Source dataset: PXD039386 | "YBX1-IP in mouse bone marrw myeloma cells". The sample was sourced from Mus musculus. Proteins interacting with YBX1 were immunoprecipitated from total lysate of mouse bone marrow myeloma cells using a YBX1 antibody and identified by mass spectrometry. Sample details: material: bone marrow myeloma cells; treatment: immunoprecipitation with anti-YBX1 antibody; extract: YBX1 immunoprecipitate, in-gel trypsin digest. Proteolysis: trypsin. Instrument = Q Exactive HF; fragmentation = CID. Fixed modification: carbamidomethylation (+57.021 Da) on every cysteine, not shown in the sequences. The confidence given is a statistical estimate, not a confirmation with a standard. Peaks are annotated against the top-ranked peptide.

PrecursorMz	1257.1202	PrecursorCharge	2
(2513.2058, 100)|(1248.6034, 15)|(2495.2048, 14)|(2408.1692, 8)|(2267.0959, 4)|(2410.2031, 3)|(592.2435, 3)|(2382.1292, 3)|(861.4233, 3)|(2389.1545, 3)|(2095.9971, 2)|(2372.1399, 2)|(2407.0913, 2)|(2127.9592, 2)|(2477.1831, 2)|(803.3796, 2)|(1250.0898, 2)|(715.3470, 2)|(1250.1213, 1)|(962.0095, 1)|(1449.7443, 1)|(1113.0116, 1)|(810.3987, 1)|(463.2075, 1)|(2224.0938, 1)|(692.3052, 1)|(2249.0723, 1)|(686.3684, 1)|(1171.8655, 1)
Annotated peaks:
y4: 463.2075
y5: 592.2435
b7: 715.3470
y8: 861.4233
prec-NH3(2+): 1248.6034
y20: 2095.9971
y21: 2224.0938
b22-H2O: 2249.0723
b22: 2267.0959
b23: 2382.1292
Leading candidate: AAFQPEASPSHLTLN[+0.9840]SGLVESEDL (moderate, 75%)